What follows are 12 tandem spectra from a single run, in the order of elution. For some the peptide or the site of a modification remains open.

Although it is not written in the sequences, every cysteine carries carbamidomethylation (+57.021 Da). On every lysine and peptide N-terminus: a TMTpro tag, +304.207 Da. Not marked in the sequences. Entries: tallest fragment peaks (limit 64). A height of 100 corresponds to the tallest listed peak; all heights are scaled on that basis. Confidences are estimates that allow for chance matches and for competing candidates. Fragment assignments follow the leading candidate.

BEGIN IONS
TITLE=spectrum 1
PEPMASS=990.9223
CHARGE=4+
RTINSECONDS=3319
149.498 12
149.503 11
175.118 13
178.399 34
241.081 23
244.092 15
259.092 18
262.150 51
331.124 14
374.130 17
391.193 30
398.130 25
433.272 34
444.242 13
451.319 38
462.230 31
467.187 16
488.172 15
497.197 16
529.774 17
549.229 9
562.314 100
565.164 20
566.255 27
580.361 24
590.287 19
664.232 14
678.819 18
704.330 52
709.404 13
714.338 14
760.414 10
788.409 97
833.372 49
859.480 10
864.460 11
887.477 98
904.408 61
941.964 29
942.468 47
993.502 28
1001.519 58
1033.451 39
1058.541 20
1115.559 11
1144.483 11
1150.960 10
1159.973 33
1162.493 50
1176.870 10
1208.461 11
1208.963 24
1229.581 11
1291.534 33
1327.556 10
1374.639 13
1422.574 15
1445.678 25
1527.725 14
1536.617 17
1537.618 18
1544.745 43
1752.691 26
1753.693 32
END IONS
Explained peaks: 175.12 (y(1) +R) | 262.15 (y(2) +S) | 391.19 (y(3) +E) | 462.23 (y(4) +A) | 590.29 (y(5) +Q) | 704.33 (y(6) +N) | 833.37 (y(7) +E) | 904.41 (y(8) +A) | 1033.45 (y(9) +E) | 1162.49 (y(10) +E) | 1291.53 (y(11) +E) | 1422.57 (y(12) +M) | 1536.62 (y(13) +N) | 1752.69 (y(15) +SE) | 1208.46 (y(21)^2) | 433.27 (b(1) +Q) | 562.31 (b(2) +E) | 788.41 (b(4) +PE) | 887.48 (b(5) +V) | 1001.52 (b(6) +N) | 1058.54 (b(7) +G) | 1115.56 (b(8) +G) | 1374.64 (b(11) +SGD) | 1445.68 (b(12) +A) | 1544.75 (b(13) +V) | 1144.48 (y(10)-H2O) | 1527.73 (b(13)-NH3) | 760.41 (a(4)) | 859.48 (a(5)) | 241.08 (int EE-H2O) | 244.09 (int NE) | 259.09 (int EE) | 331.12 (int SEN) | 565.16 (int PS[+79.9663]GNE) | 664.23 (int PS[+79.9663]GNEV) | 1208.96 (y(21)^2 iso1) | 1537.62 (y(13) iso1) | 1753.69 (y(15) iso1)
Suggested sequence: QEPEVNGGSGDAVPS[+79.9663]GNEVSENMEEEAENQAESR selected as M+1
Confidence: highly likely, 85%
Competing matches: QEPEVNGGSGDAVPSGNEVS[+79.9663]ENMEEEAENQAESR selected as M+1 [less likely, 10%]; QEPEVNGGSGDAVPS[+79.9663]GN[+0.9840]EVSENMEEEAENQAESR [less likely, 5%]
Cleavages seen: 24 of 33
From protein: Nuclear autoantigenic sperm protein (NASP, P49321)
Precursor neutral mass: 3959.660 Da (M+1 peak)

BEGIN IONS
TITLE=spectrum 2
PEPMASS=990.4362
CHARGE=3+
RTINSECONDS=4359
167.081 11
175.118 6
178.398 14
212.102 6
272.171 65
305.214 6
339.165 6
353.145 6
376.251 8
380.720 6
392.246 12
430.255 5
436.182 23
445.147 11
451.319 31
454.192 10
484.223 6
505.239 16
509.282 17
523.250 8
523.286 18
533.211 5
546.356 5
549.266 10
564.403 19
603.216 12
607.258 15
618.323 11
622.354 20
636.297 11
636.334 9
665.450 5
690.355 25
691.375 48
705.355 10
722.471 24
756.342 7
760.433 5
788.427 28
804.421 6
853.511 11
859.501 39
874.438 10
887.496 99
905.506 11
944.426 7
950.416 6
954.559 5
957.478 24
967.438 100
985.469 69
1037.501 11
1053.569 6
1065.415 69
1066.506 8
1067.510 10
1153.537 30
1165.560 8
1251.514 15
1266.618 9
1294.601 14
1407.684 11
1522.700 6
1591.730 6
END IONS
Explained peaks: 175.12 (y(1) +R) | 272.17 (y(2) +P) | 607.26 (y(5) +PAS[+79.9663]) | 1065.42 (y(9)) | 533.21 (y(9)^2) | 1251.51 (y(11) +SV) | 392.25 (b(1) +S) | 523.29 (b(2) +M) | 622.35 (b(3) +V) | 985.47 (b(6) +S[+79.9663]PV) | 509.28 (y(5)-H3PO4) | 756.34 (y(7)-H3PO4) | 967.44 (y(9)-H3PO4) | 484.22 (y(9)-H3PO4^2) | 1066.51 (y(10)-H3PO4) | 1153.54 (y(11)-H3PO4) | 1266.62 (y(12)-H3PO4) | 691.38 (b(4)-H3PO4) | 788.43 (b(5)-H3PO4) | 887.50 (b(6)-H3PO4) | 957.48 (a(6)) | 212.10 (int PN) | 305.21 (intact tag) | 1067.51 (y(10)-H3PO4 iso1)
Suggested sequence: SMVS[+79.9663]PVPS[+79.9663]PTGTISVPNSCPAS[+79.9663]PR
Confidence: highly likely, 95%
Cleavages seen: 9 of 23
From protein: Forkhead box protein K1 (FOXK1, P85037)
Precursor neutral mass: 2968.287 Da

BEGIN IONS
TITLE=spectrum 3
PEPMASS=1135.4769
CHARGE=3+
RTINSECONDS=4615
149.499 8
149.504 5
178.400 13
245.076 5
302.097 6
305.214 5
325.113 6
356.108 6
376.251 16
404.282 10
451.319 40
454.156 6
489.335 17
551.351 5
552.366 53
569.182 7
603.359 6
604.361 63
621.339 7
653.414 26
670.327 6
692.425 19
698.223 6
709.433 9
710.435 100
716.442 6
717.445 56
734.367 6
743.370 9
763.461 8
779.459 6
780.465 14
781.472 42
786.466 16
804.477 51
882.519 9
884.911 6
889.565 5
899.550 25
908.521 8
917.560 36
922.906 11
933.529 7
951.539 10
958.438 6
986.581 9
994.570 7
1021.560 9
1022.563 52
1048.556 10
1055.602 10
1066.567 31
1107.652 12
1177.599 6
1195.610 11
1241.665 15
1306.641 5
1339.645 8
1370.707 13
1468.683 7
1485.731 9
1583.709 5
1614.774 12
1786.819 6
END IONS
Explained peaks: 451.32 (y(1) +K) | 552.37 (y(2) +T) | 653.41 (y(3) +T) | 710.44 (y(4) +G) | 781.47 (y(5) +A) | 882.52 (y(6) +T) | 376.25 (b(1) +A) | 489.34 (b(2) +L) | 604.36 (b(3) +D) | 717.45 (b(4) +I) | 804.48 (b(5) +S) | 917.56 (b(6) +L) | 692.43 (y(4)-H2O) | 763.46 (y(5)-H2O) | 951.54 (y(7)-H3PO4) | 1195.61 (y(9)-H3PO4) | 786.47 (b(5)-H2O) | 899.55 (b(6)-H2O) | 986.58 (b(7)-H3PO4) | 1339.65 (b(10)-H3PO4) | 1468.68 (b(11)-H3PO4) | 1583.71 (b(12)-H3PO4) | 889.57 (a(6)) | 245.08 (int ED) | 302.10 (int DEG) | 305.21 (intact tag)
Suggested sequence: ALDISLS[+79.9663]S[+79.9663]GEEDEGDEEDS[+79.9663]TAGTTK
Confidence: highly likely, 95%
Cleavages seen: 12 of 24
From protein: pre-rRNA 2'-O-ribose RNA methyltransferase FTSJ3 (FTSJ3, Q8IY81)
Precursor neutral mass: 3403.409 Da

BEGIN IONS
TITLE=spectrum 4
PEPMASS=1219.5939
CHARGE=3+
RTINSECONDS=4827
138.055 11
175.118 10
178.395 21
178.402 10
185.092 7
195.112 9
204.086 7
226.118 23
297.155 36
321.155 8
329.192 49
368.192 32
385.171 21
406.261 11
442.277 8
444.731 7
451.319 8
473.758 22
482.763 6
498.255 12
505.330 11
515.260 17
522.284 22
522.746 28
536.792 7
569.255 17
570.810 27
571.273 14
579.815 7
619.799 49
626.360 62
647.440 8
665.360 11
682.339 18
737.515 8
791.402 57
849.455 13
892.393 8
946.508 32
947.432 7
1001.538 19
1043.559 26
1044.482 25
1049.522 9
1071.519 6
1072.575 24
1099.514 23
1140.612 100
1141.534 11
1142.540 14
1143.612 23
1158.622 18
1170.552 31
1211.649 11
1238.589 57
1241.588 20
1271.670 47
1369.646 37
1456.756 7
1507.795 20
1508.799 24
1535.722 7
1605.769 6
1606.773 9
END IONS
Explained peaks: 175.12 (y(1) +R) | 329.19 (y(3) +PG) | 442.28 (y(4) +L) | 626.36 (y(6) +PS) | 947.43 (y(9) +PGS[+79.9663]) | 1044.48 (y(10) +P) | 522.75 (y(10)^2) | 1141.53 (y(11) +P) | 571.27 (y(11)^2) | 1238.59 (y(12) +P) | 619.80 (y(12)^2) | 1605.77 (y(16)) | 406.26 (b(1) +T) | 505.33 (b(2) +V) | 665.36 (b(3) +C) | 1099.51 (b(7)) | 1170.55 (b(8) +A) | 1241.59 (b(9) +A) | 1369.65 (b(10) +Q) | 849.46 (y(9)-H3PO4) | 946.51 (y(10)-H3PO4) | 473.76 (y(10)-H3PO4^2) | 1043.56 (y(11)-H3PO4) | 522.28 (y(11)-H3PO4^2) | 1140.61 (y(12)-H3PO4) | 570.81 (y(12)-H3PO4^2) | 1211.65 (y(13)-H3PO4) | 1507.80 (y(16)-H3PO4) | 791.40 (b(5)-H3PO4) | 1001.54 (b(7)-H3PO4) | 1072.58 (b(8)-H3PO4) | 1143.61 (b(9)-H3PO4) | 1271.67 (b(10)-H3PO4) | 1535.72 (b(12)-H2O) | 1071.52 (a(7)) | 185.09 (int PS) | 195.11 (int PP) | 226.12 (int QP) | 297.16 (int AQP) | 368.19 (int AAQP) | 385.17 (int PSAE) | 498.26 (int PSAEL) | 569.26 (int PSPSAE) | 1142.54 (y(11) iso1) | 1508.80 (y(16)-H3PO4 iso1) | 1606.77 (y(16) iso1)
Suggested sequence: TVCGS[+79.9663]PLAAQPSPSAELPQAAPPPPGS[+79.9663]PSLPGR selected as M+1
Confidence: almost certain, 98%
Cleavages seen: 16 of 32
From protein: Myocardin-related transcription factor A (MRTFA, Q969V6)
Precursor neutral mass: 3655.760 Da (M+1 peak)

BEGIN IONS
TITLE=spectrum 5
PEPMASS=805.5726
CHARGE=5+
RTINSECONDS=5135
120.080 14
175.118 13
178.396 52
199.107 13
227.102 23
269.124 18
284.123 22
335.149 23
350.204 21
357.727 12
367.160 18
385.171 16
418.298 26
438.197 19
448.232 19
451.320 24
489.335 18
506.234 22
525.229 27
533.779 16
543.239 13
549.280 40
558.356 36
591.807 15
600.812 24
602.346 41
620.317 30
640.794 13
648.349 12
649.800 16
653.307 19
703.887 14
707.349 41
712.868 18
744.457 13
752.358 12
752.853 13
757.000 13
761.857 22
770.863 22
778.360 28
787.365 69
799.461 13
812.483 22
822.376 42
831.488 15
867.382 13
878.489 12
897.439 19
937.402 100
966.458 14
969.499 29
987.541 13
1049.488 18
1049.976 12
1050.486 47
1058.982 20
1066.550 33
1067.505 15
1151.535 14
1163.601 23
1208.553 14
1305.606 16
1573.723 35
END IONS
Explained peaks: 175.12 (y(1) +R) | 335.15 (y(2) +C) | 448.23 (y(3) +I) | 549.28 (y(4) +T) | 620.32 (y(5) +A) | 707.35 (y(6) +S) | 822.38 (y(7) +D) | 937.40 (y(8) +D) | 1050.49 (y(9) +L) | 1151.54 (y(10) +T) | 1208.55 (y(11) +G) | 1305.61 (y(12) +P) | 653.31 (y(12)^2) | 1573.72 (y(16)) | 787.37 (y(16)^2) | 418.30 (b(1) +L) | 489.34 (b(2) +A) | 897.44 (b(6)) | 778.36 (y(16)-H2O^2) | 1049.98 (y(22)-NH3^2) | 558.36 (b(3)-H3PO4) | 799.46 (b(6)-H3PO4) | 966.46 (b(7)-H2O) | 987.54 (b(8)-H3PO4) | 1067.51 (b(8)-H2O) | 199.11 (int PE-CO) | 227.10 (int PE) | 269.12 (int PGGG) | 284.12 (int PEG) | 385.17 (int PEGT) | 543.24 (int PEGTSA)
Suggested sequence: LAS[+79.9663]PSGSTSS[+79.9663]GLEVVAPEGTSAPGGGPGTLDDSATICR selected as M+1
Confidence: less likely, 35%
Competing matches: LAS[+79.9663]PSGS[+79.9663]TSSGLEVVAPEGTSAPGGGPGTLDDSATICR selected as M+1 [less likely, 25%]; LAS[+79.9663]PSGSTS[+79.9663]SGLEVVAPEGTSAPGGGPGTLDDSATICR selected as M+1 [less likely, 25%]
Same sequence; the site is what is uncertain.
From protein: Transcription intermediary factor 1-beta (TRIM28, Q13263)
Precursor neutral mass: 4022.827 Da (M+1 peak)

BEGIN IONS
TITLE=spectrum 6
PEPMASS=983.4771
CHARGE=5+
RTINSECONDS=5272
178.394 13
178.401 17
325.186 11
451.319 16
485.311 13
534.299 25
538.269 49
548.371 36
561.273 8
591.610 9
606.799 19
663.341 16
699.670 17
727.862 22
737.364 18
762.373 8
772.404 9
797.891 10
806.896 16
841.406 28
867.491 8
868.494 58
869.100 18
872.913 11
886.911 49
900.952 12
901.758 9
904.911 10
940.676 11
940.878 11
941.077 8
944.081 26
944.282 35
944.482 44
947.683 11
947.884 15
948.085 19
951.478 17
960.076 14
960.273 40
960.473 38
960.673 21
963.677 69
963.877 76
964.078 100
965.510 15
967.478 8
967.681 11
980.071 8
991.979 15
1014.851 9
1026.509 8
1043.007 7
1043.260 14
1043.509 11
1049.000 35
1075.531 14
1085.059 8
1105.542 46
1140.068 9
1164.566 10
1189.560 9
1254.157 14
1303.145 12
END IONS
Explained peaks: 451.32 (y(1) +K) | 548.37 (y(2) +P) | 534.30 (y(6)^2) | 901.76 (y(20)^3) | 1075.53 (b(7)) | 538.27 (b(7)^2) | 606.80 (b(8)^2 +H) | 663.34 (b(9)^2 +L) | 727.86 (b(10)^2 +E) | 806.90 (b(12)^2 +SA) | 886.91 (b(13)^2 +C) | 591.61 (b(13)^3) | 991.98 (b(15)^2 +PL) | 1049.00 (b(16)^2 +N) | 699.67 (b(16)^3) | 1105.54 (b(17)^2 +L) | 737.36 (b(17)^3) | 485.31 (y(6)-H3PO4^2) | 772.40 (y(10)-H3PO4^2) | 900.95 (y(13)-H3PO4^2) | 951.48 (y(14)-H3PO4^2) | 1303.15 (y(20)-H3PO4^2) | 762.37 (b(11)-H2O^2) | 797.89 (b(12)-H2O^2) | 963.68 (p-H3PO4^5) | 325.19 (int PLN) | 963.88 (p-H3PO4^5 iso1) | 964.08 (p-H3PO4^5 iso2)
Suggested sequence: DREGPTDHLESACPLNLPLQNNHTAADMYLS[+79.9663]PVRS[+79.9663]PK selected as M+1
Confidence: highly likely, 85%
Competing matches: DREGPTDHLESACPLNLPLQNNHTAADMY[+79.9663]LSPVRS[+79.9663]PK selected as M+1 [less likely, 5%]
Same sequence; the site is what is uncertain.
Cleavages seen: 12 of 36
From protein: Retinoblastoma-associated protein (RB1, P06400)
Precursor neutral mass: 4912.349 Da (M+1 peak)

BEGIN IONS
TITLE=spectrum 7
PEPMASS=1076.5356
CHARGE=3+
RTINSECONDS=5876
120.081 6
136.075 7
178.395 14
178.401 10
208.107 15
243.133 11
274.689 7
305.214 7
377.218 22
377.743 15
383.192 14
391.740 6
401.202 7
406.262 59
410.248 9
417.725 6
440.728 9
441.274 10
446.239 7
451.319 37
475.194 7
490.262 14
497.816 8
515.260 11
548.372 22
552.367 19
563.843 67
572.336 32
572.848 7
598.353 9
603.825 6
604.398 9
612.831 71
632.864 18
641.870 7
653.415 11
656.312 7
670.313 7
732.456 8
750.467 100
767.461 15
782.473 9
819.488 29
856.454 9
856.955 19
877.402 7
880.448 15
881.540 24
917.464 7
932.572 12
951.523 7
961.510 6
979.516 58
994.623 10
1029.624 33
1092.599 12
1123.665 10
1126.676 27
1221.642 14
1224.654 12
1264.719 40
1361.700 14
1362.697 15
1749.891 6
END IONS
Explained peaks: 451.32 (y(1) +K) | 552.37 (y(2) +T) | 653.42 (y(3) +T) | 750.47 (y(4) +P) | 917.46 (y(5) +S[+79.9663]) | 1224.65 (y(8) +PPL) | 612.83 (y(8)^2) | 406.26 (b(1) +T) | 670.31 (b(3) +PS[+79.9663]) | 880.45 (b(5) +PL) | 979.52 (b(6) +V) | 1092.60 (b(7) +L) | 1221.64 (b(8) +E) | 1749.89 (b(13)) | 732.46 (y(4)-H2O) | 819.49 (y(5)-H3PO4) | 410.25 (y(5)-H3PO4^2) | 932.57 (y(6)-H3PO4) | 1029.62 (y(7)-H3PO4) | 1126.68 (y(8)-H3PO4) | 563.84 (y(8)-H3PO4^2) | 603.83 (y(8)-H2O^2) | 572.34 (b(3)-H3PO4) | 782.47 (b(5)-H3PO4) | 881.54 (b(6)-H3PO4) | 961.51 (b(6)-H2O) | 994.62 (b(7)-H3PO4) | 1123.67 (b(8)-H3PO4) | 1361.70 (b(10)-H2O) | 951.52 (a(6)) | 243.13 (int LE) | 401.20 (int LEGT) | 475.19 (int PS[+79.9663]PL) | 305.21 (intact tag) | 1362.70 (b(10)-H2O iso1)
Suggested sequence: TPS[+79.9663]PLVLEGTIEQSS[+79.9663]PPLS[+79.9663]PTTK
Confidence: more likely than not, 70%
Competing matches: TPS[+79.9663]PLVLEGTIEQS[+79.9663]SPPLS[+79.9663]PTTK [less likely, 15%]; TPS[+79.9663]PLVLEGT[+79.9663]IEQSSPPLS[+79.9663]PTTK [less likely, 10%]
Same sequence; the site is what is uncertain.
From protein: Lymphocyte-specific protein 1 (LSP1, P33241)
Precursor neutral mass: 3226.585 Da

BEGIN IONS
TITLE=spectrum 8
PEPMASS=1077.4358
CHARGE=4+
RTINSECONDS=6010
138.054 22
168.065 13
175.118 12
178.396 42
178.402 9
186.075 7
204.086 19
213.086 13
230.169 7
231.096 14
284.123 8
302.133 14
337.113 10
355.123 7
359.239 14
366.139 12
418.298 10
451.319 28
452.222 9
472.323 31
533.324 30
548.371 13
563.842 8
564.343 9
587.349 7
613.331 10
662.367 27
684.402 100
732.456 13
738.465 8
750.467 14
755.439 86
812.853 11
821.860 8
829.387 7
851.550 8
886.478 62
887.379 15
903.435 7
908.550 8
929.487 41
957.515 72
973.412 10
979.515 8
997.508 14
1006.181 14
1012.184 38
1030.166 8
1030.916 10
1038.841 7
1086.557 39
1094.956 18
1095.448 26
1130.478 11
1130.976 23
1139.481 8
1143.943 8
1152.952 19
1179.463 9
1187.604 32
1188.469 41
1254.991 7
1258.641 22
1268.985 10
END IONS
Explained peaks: 175.12 (y(1) +R) | 359.24 (y(3) +LA) | 472.32 (y(4) +I) | 587.35 (y(5) +D) | 684.40 (y(6) +P) | 755.44 (y(7) +A) | 886.48 (y(8) +M) | 957.52 (y(9) +A) | 1086.56 (y(10) +E) | 1187.60 (y(11) +T) | 1258.64 (y(12) +A) | 418.30 (b(1) +I) | 533.32 (b(2) +D) | 662.37 (b(3) +E) | 821.86 (b(11)^2) | 887.38 (b(12)^2 +M) | 1030.92 (b(15)^2 +GDD) | 1152.95 (b(17)^2 +ED) | 1188.47 (b(18)^2 +A) | 929.49 (b(6)-H3PO4) | 812.85 (b(11)-H2O^2) | 1143.94 (b(17)-H2O^2) | 1139.48 (b(18)-H3PO4^2) | 1179.46 (b(18)-H2O^2) | 213.09 (int PD) | 231.10 (int TE) | 284.12 (int APD) | 302.13 (int TEA)
Suggested sequence: IDEPST[+79.9663]PYHSMMGDDEDACS[+79.9663]DTEATEAMAPDILAR selected as M+1
Confidence: less likely, 25%
Competing matches: IDEPS[+79.9663]TPYHSMMGDDEDACS[+79.9663]DTEATEAMAPDILAR selected as M+1 [less likely, 20%]; IDEPST[+79.9663]PYHSMMGDDEDACSDT[+79.9663]EATEAMAPDILAR selected as M+1 [less likely, 15%]; IDEPS[+79.9663]TPYHSMMGDDEDACSDT[+79.9663]EATEAMAPDILAR selected as M+1 [less likely, 10%]
Same sequence; the site is what is uncertain.
Precursor neutral mass: 4305.714 Da (M+1 peak)

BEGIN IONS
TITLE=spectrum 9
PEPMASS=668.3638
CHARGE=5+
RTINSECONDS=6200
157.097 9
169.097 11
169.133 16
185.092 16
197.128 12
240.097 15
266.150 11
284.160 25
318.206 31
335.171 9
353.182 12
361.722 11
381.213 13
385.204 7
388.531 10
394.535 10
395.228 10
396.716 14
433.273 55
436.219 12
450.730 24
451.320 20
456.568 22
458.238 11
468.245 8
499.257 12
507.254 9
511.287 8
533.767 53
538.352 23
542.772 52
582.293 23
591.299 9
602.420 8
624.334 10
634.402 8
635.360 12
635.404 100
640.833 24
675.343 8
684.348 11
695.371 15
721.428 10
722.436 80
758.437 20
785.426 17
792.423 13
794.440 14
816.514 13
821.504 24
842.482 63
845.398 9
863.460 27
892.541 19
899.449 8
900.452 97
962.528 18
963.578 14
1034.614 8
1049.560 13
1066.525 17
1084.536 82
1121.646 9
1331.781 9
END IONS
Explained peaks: 451.32 (y(1) +K) | 538.35 (y(2) +S) | 635.40 (y(3) +P) | 318.21 (y(3)^2) | 722.44 (y(4) +S) | 361.72 (y(4)^2) | 821.50 (y(5) +V) | 892.54 (y(6) +A) | 963.58 (y(7) +A) | 1034.61 (y(8) +A) | 1121.65 (y(9) +S) | 1331.78 (y(11) +PL) | 758.44 (y(13)^2 +PS) | 842.48 (y(15)^2 +PA) | 433.27 (b(1) +Q) | 785.43 (b(4) +PS[-18.0106]W) | 900.45 (b(5) +D) | 1084.54 (b(7) +PS) | 1066.53 (b(7)-H2O) | 157.10 (int PS-CO) | 169.10 (int PA) | 169.13 (int PV-CO) | 185.09 (int PS) | 197.13 (int PV) | 266.15 (int PAP) | 284.16 (int SPV) | 353.18 (int PAPS) | 381.21 (int PSPV) | 395.23 (int PSPL) | 468.25 (int PSPVS) | 511.29 (int PLSAAA)
Suggested sequence: QPS[-18.0106]WDPSPVSSTVPAPSPLSAAAVSPSK
Confidence: highly likely, 85%
Cleavages seen: 16 of 27
From protein: Reticulon-4 (RTN4, Q9NQC3)
Precursor neutral mass: 3336.783 Da

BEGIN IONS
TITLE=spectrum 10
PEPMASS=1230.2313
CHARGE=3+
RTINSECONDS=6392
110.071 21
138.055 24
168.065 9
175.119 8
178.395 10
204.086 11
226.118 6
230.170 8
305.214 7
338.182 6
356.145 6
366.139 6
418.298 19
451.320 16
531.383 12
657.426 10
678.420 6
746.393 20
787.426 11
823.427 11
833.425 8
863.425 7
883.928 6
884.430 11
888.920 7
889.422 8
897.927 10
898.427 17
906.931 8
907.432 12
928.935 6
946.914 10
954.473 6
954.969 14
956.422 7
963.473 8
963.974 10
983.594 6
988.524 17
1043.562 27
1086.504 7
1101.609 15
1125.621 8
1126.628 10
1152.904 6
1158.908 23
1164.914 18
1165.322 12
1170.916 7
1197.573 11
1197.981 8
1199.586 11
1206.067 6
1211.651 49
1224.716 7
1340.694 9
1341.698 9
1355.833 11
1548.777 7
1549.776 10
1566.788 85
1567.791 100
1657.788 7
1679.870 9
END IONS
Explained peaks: 175.12 (y(1) +R) | 746.39 (y(6)) | 833.43 (y(7) +S) | 1043.56 (y(9) +PL) | 1211.65 (y(11) +PA) | 1340.69 (y(12) +E) | 1566.79 (y(14) +PE) | 1679.87 (y(15) +L) | 418.30 (b(1) +L) | 531.38 (b(2) +L) | 1086.50 (b(7)) | 1199.59 (b(8) +L) | 1548.78 (y(14)-H2O) | 1549.78 (y(14)-NH3) | 657.43 (b(4)-H3PO4) | 988.52 (b(7)-H3PO4) | 1101.61 (b(8)-H3PO4) | 338.18 (int SHL) | 356.15 (int PEE) | 110.07 (imm(H)) | 305.21 (intact tag) | 1341.70 (y(12) iso1) | 1567.79 (y(14) iso1)
Suggested sequence: LLGS[+79.9663]SEDLSS[+79.9663]DSESHLPEEPAPLSPQQAFR selected as M+1
Confidence: less likely, 15%
Competing matches: LLGS[+79.9663]SEDLSSDS[+79.9663]ESHLPEEPAPLSPQQAFR selected as M+1 [less likely, 15%]; LLGS[+79.9663]SEDLSSDSES[+79.9663]HLPEEPAPLSPQQAFR selected as M+1 [less likely, 15%]; LLGSS[+79.9663]EDLSS[+79.9663]DSESHLPEEPAPLSPQQAFR selected as M+1 [less likely, 10%]
Same sequence; the site is what is uncertain.
Precursor neutral mass: 3687.672 Da (M+1 peak)

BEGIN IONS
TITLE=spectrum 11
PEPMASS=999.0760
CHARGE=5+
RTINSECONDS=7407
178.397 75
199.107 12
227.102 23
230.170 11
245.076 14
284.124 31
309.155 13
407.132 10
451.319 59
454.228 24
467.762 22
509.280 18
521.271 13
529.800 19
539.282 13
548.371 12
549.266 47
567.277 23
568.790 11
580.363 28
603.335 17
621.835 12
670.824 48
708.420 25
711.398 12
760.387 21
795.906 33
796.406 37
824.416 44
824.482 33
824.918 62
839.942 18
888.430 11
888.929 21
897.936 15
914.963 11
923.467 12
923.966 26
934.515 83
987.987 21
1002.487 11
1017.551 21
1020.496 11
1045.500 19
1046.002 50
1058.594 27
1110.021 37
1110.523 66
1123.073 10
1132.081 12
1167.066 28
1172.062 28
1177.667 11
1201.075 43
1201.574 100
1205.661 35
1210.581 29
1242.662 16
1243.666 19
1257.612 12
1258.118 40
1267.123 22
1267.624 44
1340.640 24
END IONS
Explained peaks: 451.32 (y(1) +K) | 580.36 (y(2) +E) | 708.42 (y(3) +Q) | 934.52 (y(5) +PE) | 467.76 (y(5)^2) | 1340.64 (y(8) +PQT[+79.9663]) | 670.82 (y(8)^2) | 711.40 (b(4)) | 824.48 (b(5) +L) | 1058.59 (b(7) +PH) | 529.80 (b(7)^2) | 1205.66 (b(8) +F) | 603.34 (b(8)^2) | 760.39 (b(11)^2 +PGC) | 795.91 (b(12)^2 +A) | 824.42 (b(13)^2 +G) | 923.47 (b(15)^2 +PT) | 987.99 (b(16)^2 +E) | 1045.50 (b(17)^2 +D) | 1110.02 (b(18)^2 +E) | 1017.55 (y(6)-H3PO4) | 509.28 (y(6)-H3PO4^2) | 549.27 (y(6)-H2O^2) | 1242.66 (y(8)-H3PO4) | 621.84 (y(8)-H3PO4^2) | 1201.08 (b(20)-H3PO4^2) | 1257.61 (b(21)-H3PO4^2) | 1177.67 (a(8)) | 199.11 (int PT) | 227.10 (int PE) | 245.08 (int ED) | 284.12 (int PEG) | 407.13 (int PQT[+79.9663]) | 567.28 (int PEGPSV) | 796.41 (b(12)^2 iso1) | 824.92 (b(13)^2 iso1) | 923.97 (b(15)^2 iso1) | 1046.00 (b(17)^2 iso1) | 1110.52 (b(18)^2 iso1) | 1201.57 (b(20)-H3PO4^2 iso1) | 1243.67 (y(8)-H3PO4 iso1) | 1258.12 (b(21)-H3PO4^2 iso1)
Suggested sequence: FATSLPHFPGCAGPTEDELS[+79.9663]LPEGPSVPSSSLPQT[+79.9663]PEQEK selected as M+2
Confidence: about even, 40%
Competing matches: FATSLPHFPGCAGPTEDELSLPEGPS[+79.9663]VPSSSLPQT[+79.9663]PEQEK selected as M+2 [less likely, 15%]; FATSLPHFPGCAGPTEDELSLPEGPSVPS[+79.9663]SSLPQT[+79.9663]PEQEK selected as M+2 [less likely, 15%]; FATSLPHFPGCAGPTEDELSLPEGPSVPSS[+79.9663]SLPQT[+79.9663]PEQEK selected as M+2 [less likely, 15%]
Same sequence; the site is what is uncertain.
From protein: WD repeat-containing protein 62 (WDR62, O43379)
Precursor neutral mass: 4990.344 Da (M+2 peak)

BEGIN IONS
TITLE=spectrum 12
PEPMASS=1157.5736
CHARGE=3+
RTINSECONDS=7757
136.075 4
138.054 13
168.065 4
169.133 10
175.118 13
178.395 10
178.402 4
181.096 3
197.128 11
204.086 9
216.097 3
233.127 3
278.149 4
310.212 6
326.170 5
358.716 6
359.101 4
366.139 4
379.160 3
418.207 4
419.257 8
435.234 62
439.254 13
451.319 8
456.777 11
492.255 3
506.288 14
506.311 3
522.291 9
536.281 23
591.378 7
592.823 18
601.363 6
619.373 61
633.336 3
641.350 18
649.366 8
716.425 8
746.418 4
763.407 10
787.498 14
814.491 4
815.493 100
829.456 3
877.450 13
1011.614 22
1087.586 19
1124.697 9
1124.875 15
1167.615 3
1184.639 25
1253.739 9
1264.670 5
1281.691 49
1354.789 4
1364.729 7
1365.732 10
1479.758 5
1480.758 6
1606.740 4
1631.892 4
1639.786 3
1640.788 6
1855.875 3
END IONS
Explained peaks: 175.12 (y(1) +R) | 435.23 (y(3) +PY) | 536.28 (y(4) +T) | 649.37 (y(5) +L) | 763.41 (y(6) +N) | 877.45 (y(7) +N) | 1087.59 (y(9) +PL) | 1184.64 (y(10) +P) | 592.82 (y(10)^2) | 1281.69 (y(11) +P) | 641.35 (y(11)^2) | 419.26 (b(1) +N) | 506.29 (b(2) +S) | 619.37 (b(3) +L) | 716.43 (b(4) +P) | 815.49 (b(5) +V) | 1011.61 (b(7) +PV) | 1124.70 (b(8) +L) | 1253.74 (b(9) +E) | 1354.79 (b(10) +T) | 1631.89 (b(12) +YN) | 418.21 (y(3)-NH3) | 1167.62 (y(10)-NH3) | 1264.67 (y(11)-NH3) | 1364.73 (y(12)-H3PO4) | 1479.76 (y(13)-H3PO4) | 1639.79 (y(14)-H3PO4) | 601.36 (b(3)-H2O) | 591.38 (a(3)) | 787.50 (a(5)) | 169.13 (int PV-CO) | 197.13 (int PV) | 216.10 (int NT) | 310.21 (int LPV) | 379.16 (int TYN) | 439.25 (int PVLE) | 633.34 (int PPPLNN) | 136.08 (imm(Y)) | 1365.73 (y(12)-H3PO4 iso1) | 1480.76 (y(13)-H3PO4 iso1) | 1640.79 (y(14)-H3PO4 iso1)
Suggested sequence: NSLPVPVLETYNTCDT[+79.9663]PPPLNNLTPYR selected as M+1
Confidence: almost certain, 98%
Cleavages seen: 19 of 26
From protein: Actin-binding protein WASF2 (WASF2, Q9Y6W5)
Precursor neutral mass: 3469.699 Da (M+1 peak)

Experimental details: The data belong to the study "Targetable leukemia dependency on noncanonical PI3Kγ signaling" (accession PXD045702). Species sampled: Homo sapiens. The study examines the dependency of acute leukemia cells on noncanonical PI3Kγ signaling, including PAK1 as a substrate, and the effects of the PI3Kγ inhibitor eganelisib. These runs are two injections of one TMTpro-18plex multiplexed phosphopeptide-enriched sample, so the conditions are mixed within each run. Experimental condition: extract: phosphopeptide enrichment (Fe-NTA). The protein sample was treated with trypsin for digestion. Fragment spectra were generated by HCD and measured on Orbitrap Fusion Lumos.